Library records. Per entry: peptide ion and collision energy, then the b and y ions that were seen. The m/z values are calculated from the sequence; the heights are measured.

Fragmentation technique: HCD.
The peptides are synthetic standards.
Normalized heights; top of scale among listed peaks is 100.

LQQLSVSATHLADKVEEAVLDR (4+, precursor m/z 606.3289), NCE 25
175.119 (4) = y1
242.150 (70) = b2
370.208 (16) = b3
403.230 (4) = y3
483.293 (4) = b4
502.298 (4) = y4
529.796 (4) = y9++
556.297 (4) = y15+++
573.336 (4) = y5
585.307 (16) = y16+++
618.330 (14) = y17+++
622.828 (6) = y11++
647.341 (52) = y18+++
679.370 (8) = y12++
685.036 (54) = y19+++
702.378 (4) = y6
727.722 (100) = y20+++
747.899 (4) = y13++
770.408 (6) = y21+++
798.423 (6) = y14++
831.421 (8) = y7
833.942 (4) = y15++
877.458 (18) = y16++
926.992 (6) = y17++
970.508 (26) = y18++

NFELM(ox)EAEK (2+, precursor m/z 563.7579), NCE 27
147.113 (7) = y1
262.119 (41) = b2
276.155 (6) = y2
347.193 (6) = y3
368.681 (3) = y6++
391.161 (22) = b3
476.235 (11) = y4
504.245 (2) = b4
506.736 (21) = y8++
623.271 (25) = y5
736.355 (58) = y6
865.397 (100) = y7
1012.466 (5) = y8

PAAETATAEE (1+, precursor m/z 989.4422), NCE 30
148.060 (4) = y1
169.097 (18) = b2
240.134 (47) = b3
277.103 (8) = y2
369.177 (100) = b4
470.225 (47) = b5
541.262 (54) = b6
621.273 (9) = y6
642.309 (30) = b7
713.346 (15) = b8
842.389 (25) = b9

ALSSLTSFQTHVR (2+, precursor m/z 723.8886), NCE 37
175.119 (16) = y1
185.128 (42) = b2
272.160 (7) = b3
274.187 (10) = y2
359.193 (3) = b4
394.214 (9) = y6++
411.246 (13) = y3
437.730 (1) = y7++
488.254 (2) = y8++
512.294 (18) = y4
640.353 (18) = y5
787.421 (25) = y6
874.453 (57) = y7
975.501 (100) = y8
1088.585 (24) = y9
1175.617 (20) = y10
1262.649 (38) = y11

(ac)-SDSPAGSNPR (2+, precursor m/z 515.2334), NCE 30
175.119 (1) = y1
245.077 (6) = b2
272.172 (9) = y2
332.109 (14) = b3
349.683 (100) = y7++
386.215 (5) = y3
393.199 (12) = y8++
429.162 (3) = b4
473.247 (7) = y4
500.199 (2) = b5
530.268 (34) = y5
601.305 (29) = y6
698.358 (93) = y7
785.390 (5) = y8
900.417 (1) = y9

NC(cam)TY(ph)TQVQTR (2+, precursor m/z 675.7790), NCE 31
175.119 (11) = y1
275.081 (49) = b2
276.167 (23) = y2
376.129 (5) = b3
404.225 (64) = y3
503.294 (37) = y4
538.742 (6) = y8++
618.758 (20) = y9++
619.158 (5) = b4
631.352 (31) = y5
732.400 (65) = y6
947.333 (1) = b7
975.430 (64) = y7
1076.477 (100) = y8

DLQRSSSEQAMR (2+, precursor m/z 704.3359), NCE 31
175.119 (20) = y1
229.118 (4) = b2
306.159 (2) = y2
357.177 (3) = b3
377.197 (3) = y3
505.255 (11) = y4
513.278 (6) = b4
516.241 (3) = b9++
526.251 (2) = y9++
551.760 (3) = b10++
590.280 (4) = y10++
634.298 (3) = y5
646.822 (100) = y11++
721.330 (4) = y6
774.374 (2) = b7
808.362 (6) = y7
895.394 (15) = y8
903.417 (10) = b8
1031.475 (3) = b9
1102.512 (7) = b10
1233.553 (7) = b11

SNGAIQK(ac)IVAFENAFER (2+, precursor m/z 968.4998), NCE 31
175.119 (23) = y1
202.082 (5) = b2
259.104 (28) = b3
304.162 (5) = y2
330.141 (40) = b4
443.225 (6) = b5
451.230 (5) = y3
571.283 (7) = b6
636.310 (19) = y5
741.389 (15) = b7
765.353 (21) = y6
912.421 (45) = y7
983.458 (79) = y8
1082.526 (100) = y9
1195.611 (74) = y10
1365.716 (50) = y11
1493.775 (35) = y12

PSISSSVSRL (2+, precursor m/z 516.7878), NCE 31
132.102 (2) = y1
185.092 (45) = b2
281.171 (3) = y5++
298.176 (9) = b3
375.235 (5) = y3
385.208 (6) = b4
451.241 (5) = b9++
474.303 (5) = y4
561.336 (16) = y5
648.367 (32) = y6
735.400 (100) = y7
848.484 (55) = y8
935.516 (68) = y9

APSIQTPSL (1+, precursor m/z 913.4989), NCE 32
169.097 (20) = b2
219.134 (9) = y2
256.129 (45) = b3
316.187 (100) = y3
369.213 (38) = b4
417.234 (41) = y4
497.272 (54) = b5
545.293 (9) = y5
598.320 (69) = b6
658.377 (2) = y6
695.372 (4) = b7
782.404 (5) = b8
842.462 (5) = y8

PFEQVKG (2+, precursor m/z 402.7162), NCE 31
204.134 (100) = y2
245.128 (69) = b2
303.203 (36) = y3
374.171 (58) = b3
431.261 (17) = y4
502.230 (98) = b4
560.304 (49) = y5
601.298 (15) = b5
707.372 (91) = y6

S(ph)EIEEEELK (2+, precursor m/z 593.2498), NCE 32
147.113 (14) = y1
260.197 (25) = y2
297.048 (6) = b2
389.239 (8) = y3
410.132 (6) = b3
445.229 (8) = y7++
518.282 (15) = y4
647.325 (34) = y5
776.367 (100) = y6
889.451 (40) = y7
1018.494 (6) = y8

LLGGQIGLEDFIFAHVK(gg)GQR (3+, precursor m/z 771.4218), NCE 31
175.119 (5) = y1
227.175 (23) = b2
284.197 (5) = b3
303.178 (2) = y2
341.218 (3) = b4
360.199 (9) = y3
419.736 (4) = y6++
455.254 (2) = y7++
469.277 (13) = b5
528.789 (4) = y8++
582.361 (6) = b6
585.331 (4) = y9++
602.337 (15) = y4
639.382 (1) = b7
658.865 (9) = y10++
701.405 (10) = y5
716.378 (9) = y11++
780.900 (19) = y12++
806.430 (1) = b15++
837.442 (15) = y13++
838.464 (23) = y6
865.952 (100) = y14++
909.501 (17) = y7
922.494 (46) = y15++
986.524 (6) = y16++
996.536 (1) = b10
1015.034 (10) = y17++
1043.545 (78) = y18++
1056.570 (23) = y8
1100.087 (6) = y19++
1143.604 (1) = b11
1169.654 (7) = y9
1316.722 (5) = y10
1431.749 (4) = y11
1560.792 (2) = y12
1730.897 (2) = y14